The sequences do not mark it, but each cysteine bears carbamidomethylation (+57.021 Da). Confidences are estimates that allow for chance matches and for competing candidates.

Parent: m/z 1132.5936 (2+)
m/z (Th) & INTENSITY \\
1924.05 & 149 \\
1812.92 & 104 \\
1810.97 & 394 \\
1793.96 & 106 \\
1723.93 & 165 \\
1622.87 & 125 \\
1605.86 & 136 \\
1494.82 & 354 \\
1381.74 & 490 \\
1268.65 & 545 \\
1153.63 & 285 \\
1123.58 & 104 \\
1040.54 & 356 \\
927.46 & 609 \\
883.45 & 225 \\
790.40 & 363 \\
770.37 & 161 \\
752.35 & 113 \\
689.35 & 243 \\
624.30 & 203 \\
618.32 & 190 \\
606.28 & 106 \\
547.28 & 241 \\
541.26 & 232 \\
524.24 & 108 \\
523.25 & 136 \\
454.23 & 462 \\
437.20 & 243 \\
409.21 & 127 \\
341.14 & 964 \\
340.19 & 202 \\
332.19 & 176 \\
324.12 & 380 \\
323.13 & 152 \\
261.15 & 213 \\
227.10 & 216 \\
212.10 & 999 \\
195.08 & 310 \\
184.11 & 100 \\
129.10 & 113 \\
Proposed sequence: NPELSTQLIDIIHTAASQANK (near certain, 99%)
Molecular formula: C97H162N28O34; Mass error: -3.6 ppm; Backbone bonds with an ion: 17 of 20; Source protein: Testis-expressed protein 10 (Tex10, Q3URQ0)
Fragment matches: 129.10 [y1-18] | 184.11 [a2] | 195.08 [b2-17] | 212.10 [b2] | 227.10 [PE internal] | 261.15 [y2] | 323.13 [b3-18] | 324.12 [b3-17] | 332.19 [y3] | 340.19 [PEL internal] | 341.14 [b3] | 437.20 [b4-17] | 454.23 [b4] | 523.25 [b5-18] | 541.26 [b5] | 547.28 [y5] | 618.32 [y6] | 624.30 [b6-18] | 689.35 [y7] | 752.35 [b7-18] | 770.37 [b7] | 790.40 [y8] | 883.45 [b8] | 927.46 [y9] | 1040.54 [y10] | 1123.58 [precursor-18^2+] | 1153.63 [y11] | 1268.65 [y12] | 1381.74 [y13] | 1494.82 [y14] | 1605.86 [y15-17] | 1622.87 [y15] | 1723.93 [y16] | 1810.97 [y17] | 1924.05 [y18]

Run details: Source organism: Mus musculus. Peptides were produced with trypsin as the protease. Note that the data were acquired on Q Exactive HF with HCD fragmentation.